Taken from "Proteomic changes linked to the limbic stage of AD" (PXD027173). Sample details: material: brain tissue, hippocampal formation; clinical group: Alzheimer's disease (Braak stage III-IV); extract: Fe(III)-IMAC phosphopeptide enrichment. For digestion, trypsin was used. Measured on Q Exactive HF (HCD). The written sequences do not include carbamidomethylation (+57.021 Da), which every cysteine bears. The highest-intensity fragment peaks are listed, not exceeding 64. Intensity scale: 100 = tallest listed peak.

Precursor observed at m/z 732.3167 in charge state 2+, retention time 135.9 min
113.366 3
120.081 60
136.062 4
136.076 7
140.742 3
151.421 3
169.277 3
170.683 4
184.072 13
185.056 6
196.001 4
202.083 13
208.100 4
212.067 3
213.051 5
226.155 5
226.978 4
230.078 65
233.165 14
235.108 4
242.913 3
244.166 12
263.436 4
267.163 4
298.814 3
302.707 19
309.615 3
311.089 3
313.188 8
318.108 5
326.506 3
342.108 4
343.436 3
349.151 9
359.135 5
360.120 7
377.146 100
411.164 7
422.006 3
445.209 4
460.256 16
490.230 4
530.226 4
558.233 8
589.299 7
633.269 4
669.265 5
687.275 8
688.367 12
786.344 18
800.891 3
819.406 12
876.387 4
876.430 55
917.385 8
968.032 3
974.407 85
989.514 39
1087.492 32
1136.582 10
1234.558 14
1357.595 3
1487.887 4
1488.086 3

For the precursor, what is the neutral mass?
1462.619 Da, where the mass equals 2 times (m/z − 1.00728).

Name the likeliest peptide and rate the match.
  NDFLGMVEFS[Phospho]PK: 99%

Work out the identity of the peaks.
mz,ion
120.081,F immonium
202.083,a2
212.067,b2-H2O
213.051,b2-NH3
226.155,y2-H2O
230.078,b2
244.166,y2
313.188,y3-H3PO4
349.151,a3
359.135,b3-H2O
360.120,b3-NH3
377.146,b3
411.164,y3
460.256,y4-H3PO4
490.230,b4
530.226,b5-NH3
558.233,y4
589.299,y5-H3PO4
669.265,y5-H2O
687.275,y5
688.367,y6-H3PO4
786.344,y6
819.406,y7-H3PO4
876.430,y8-H3PO4
917.385,y7
974.407,y8
989.514,y9-H3PO4
1087.492,y9
1136.582,y10-H3PO4
1234.558,y10

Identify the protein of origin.
RasGAP-activating-like protein 1 (RASAL1, O95294), residues 209 to 220.

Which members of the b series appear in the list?
b2, b3 and b4.

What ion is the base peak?
At m/z 377.146 the ion is b3, which denotes the first 3 residues (NDF), charge 1+.